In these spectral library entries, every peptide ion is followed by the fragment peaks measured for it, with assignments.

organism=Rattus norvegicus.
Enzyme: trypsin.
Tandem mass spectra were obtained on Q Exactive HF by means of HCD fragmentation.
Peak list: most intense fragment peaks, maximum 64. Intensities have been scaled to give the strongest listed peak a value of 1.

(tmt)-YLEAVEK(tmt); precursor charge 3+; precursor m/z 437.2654
<peaks>
m/z 505.319 intensiteit 1.000 [y2]
m/z 376.276 intensiteit 0.977 [y1]
m/z 110.072 intensiteit 0.858
m/z 560.287 intensiteit 0.819
m/z 635.361 intensiteit 0.810 [b3]
m/z 175.119 intensiteit 0.655
m/z 706.399 intensiteit 0.629 [b4]
m/z 585.383 intensiteit 0.564
m/z 230.171 intensiteit 0.523 [intact tag]
m/z 550.299 intensiteit 0.501
m/z 659.358 intensiteit 0.426
m/z 288.203 intensiteit 0.354
m/z 649.369 intensiteit 0.349
m/z 421.257 intensiteit 0.319
m/z 120.081 intensiteit 0.307
m/z 102.055 intensiteit 0.299 [immonium E]
m/z 472.320 intensiteit 0.299
m/z 631.364 intensiteit 0.245
m/z 487.309 intensiteit 0.197 [y2-18]
m/z 477.327 intensiteit 0.188
m/z 405.184 intensiteit 0.187
m/z 294.156 intensiteit 0.186
m/z 393.234 intensiteit 0.184 [b1]
m/z 249.135 intensiteit 0.176
m/z 433.301 intensiteit 0.157
m/z 532.291 intensiteit 0.139
m/z 201.124 intensiteit 0.123
m/z 604.387 intensiteit 0.123 [y3]
m/z 158.093 intensiteit 0.119
m/z 590.411 intensiteit 0.118
m/z 503.266 intensiteit 0.113
m/z 244.158 intensiteit 0.112 [y2-18^2+]
m/z 523.344 intensiteit 0.108
m/z 628.428 intensiteit 0.103
m/z 229.117 intensiteit 0.101
m/z 543.342 intensiteit 0.095
m/z 248.180 intensiteit 0.091
m/z 343.253 intensiteit 0.087
m/z 589.324 intensiteit 0.086
m/z 456.340 intensiteit 0.086
m/z 678.403 intensiteit 0.084 [a4]
m/z 257.161 intensiteit 0.083
m/z 583.359 intensiteit 0.083
m/z 143.118 intensiteit 0.082
m/z 607.363 intensiteit 0.076 [a3]
m/z 460.263 intensiteit 0.075
m/z 218.161 intensiteit 0.074
m/z 557.386 intensiteit 0.072
m/z 136.076 intensiteit 0.071 [immonium Y]
m/z 274.188 intensiteit 0.070
m/z 361.724 intensiteit 0.070
m/z 546.381 intensiteit 0.069
m/z 600.387 intensiteit 0.069
m/z 805.468 intensiteit 0.068 [b5]
m/z 359.246 intensiteit 0.065 [y1-17]
m/z 377.194 intensiteit 0.065
m/z 715.454 intensiteit 0.064
m/z 473.305 intensiteit 0.063
m/z 548.327 intensiteit 0.062
m/z 359.211 intensiteit 0.062
m/z 329.241 intensiteit 0.062
m/z 116.071 intensiteit 0.061
m/z 159.092 intensiteit 0.058
m/z 345.198 intensiteit 0.057
</peaks>
Certainty: 0.95

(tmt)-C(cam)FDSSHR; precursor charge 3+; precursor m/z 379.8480
<peaks>
m/z 175.119 intensiteit 1.000 [y1]
m/z 376.276 intensiteit 0.863
m/z 487.309 intensiteit 0.807
m/z 601.350 intensiteit 0.715
m/z 110.072 intensiteit 0.640 [immonium H]
m/z 230.171 intensiteit 0.634 [intact tag]
m/z 217.185 intensiteit 0.492
m/z 589.296 intensiteit 0.475
m/z 438.266 intensiteit 0.471
m/z 120.081 intensiteit 0.378 [immonium F]
m/z 546.381 intensiteit 0.378
m/z 255.146 intensiteit 0.376
m/z 112.088 intensiteit 0.372 [immonium R-17]
m/z 158.093 intensiteit 0.343 [y1-17]
m/z 475.344 intensiteit 0.338
m/z 367.230 intensiteit 0.323
m/z 600.348 intensiteit 0.318
m/z 214.119 intensiteit 0.280
m/z 331.218 intensiteit 0.273
m/z 312.170 intensiteit 0.270
m/z 430.289 intensiteit 0.269
m/z 287.192 intensiteit 0.268
m/z 390.203 intensiteit 0.253 [b1]
m/z 433.298 intensiteit 0.239
m/z 248.181 intensiteit 0.216
m/z 492.241 intensiteit 0.212
m/z 178.629 intensiteit 0.182
m/z 295.152 intensiteit 0.181 [y2-17]
m/z 262.182 intensiteit 0.172
m/z 285.156 intensiteit 0.166
m/z 428.262 intensiteit 0.165
m/z 370.735 intensiteit 0.160
m/z 185.071 intensiteit 0.159
m/z 115.087 intensiteit 0.148
m/z 357.728 intensiteit 0.145
m/z 486.245 intensiteit 0.140 [y4]
m/z 529.310 intensiteit 0.136
m/z 521.272 intensiteit 0.131
m/z 399.211 intensiteit 0.130 [y3]
m/z 306.160 intensiteit 0.117
m/z 237.168 intensiteit 0.113
m/z 503.296 intensiteit 0.107
m/z 652.296 intensiteit 0.105 [b3]
m/z 116.071 intensiteit 0.104
m/z 490.256 intensiteit 0.101
m/z 170.121 intensiteit 0.099
m/z 140.082 intensiteit 0.097
m/z 339.201 intensiteit 0.094
m/z 384.243 intensiteit 0.091
m/z 186.088 intensiteit 0.089
m/z 473.329 intensiteit 0.088
m/z 537.273 intensiteit 0.081 [b2]
m/z 240.133 intensiteit 0.080
m/z 329.194 intensiteit 0.078
m/z 362.204 intensiteit 0.077 [a1]
m/z 551.351 intensiteit 0.076
m/z 655.298 intensiteit 0.075
m/z 584.337 intensiteit 0.075
m/z 490.774 intensiteit 0.074
m/z 431.283 intensiteit 0.074
m/z 504.328 intensiteit 0.074
m/z 489.761 intensiteit 0.072
m/z 215.114 intensiteit 0.072
m/z 424.250 intensiteit 0.070
</peaks>
Certainty: 0.95